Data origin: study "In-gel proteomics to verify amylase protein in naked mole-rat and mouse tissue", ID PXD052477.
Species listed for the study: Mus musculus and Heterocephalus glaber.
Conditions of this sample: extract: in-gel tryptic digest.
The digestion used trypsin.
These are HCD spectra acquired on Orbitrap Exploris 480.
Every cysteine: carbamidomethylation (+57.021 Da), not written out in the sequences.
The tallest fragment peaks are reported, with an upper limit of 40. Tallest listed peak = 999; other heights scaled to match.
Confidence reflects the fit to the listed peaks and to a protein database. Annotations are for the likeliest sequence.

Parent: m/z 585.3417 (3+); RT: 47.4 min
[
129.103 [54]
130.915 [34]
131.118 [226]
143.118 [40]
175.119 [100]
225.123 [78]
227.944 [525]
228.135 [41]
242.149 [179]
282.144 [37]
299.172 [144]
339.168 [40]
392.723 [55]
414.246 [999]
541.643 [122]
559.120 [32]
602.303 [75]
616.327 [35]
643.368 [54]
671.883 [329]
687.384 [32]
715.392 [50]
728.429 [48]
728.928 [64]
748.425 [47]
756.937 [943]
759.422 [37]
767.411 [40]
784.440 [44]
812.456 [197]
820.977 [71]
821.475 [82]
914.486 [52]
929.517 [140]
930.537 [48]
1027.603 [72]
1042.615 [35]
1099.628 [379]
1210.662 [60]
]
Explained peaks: 175.12 [y1], 225.12 [b2-NH3], 228.14 [internal GLG], 242.15 [b2], 282.14 [b3-NH3], 299.17 [b3], 392.72 [y7(2+)], 414.25 [y4], 643.37 [y11(2+)], 671.88 [y12(2+)], 728.43 [y13(2+)], 728.93 [y13(2+) isotope], 748.43 [y14-NH3(2+)], 756.94 [y14(2+)], 767.41 [y7-NH3], 784.44 [y7], 812.46 [y15-NH3(2+)], 820.98 [y15(2+)], 821.48 [y15(2+) isotope], 914.49 [y8-NH3]
Match: LQGLGLQLFVRDPAAR 0.99
Modified residues: none
Precursor error: +1.9 ppm
Cleavages seen: 8 of 15
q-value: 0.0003
Observed mass: 1753.003 Da
Order taken from the database: L6-F9, V10-D12, P13-A15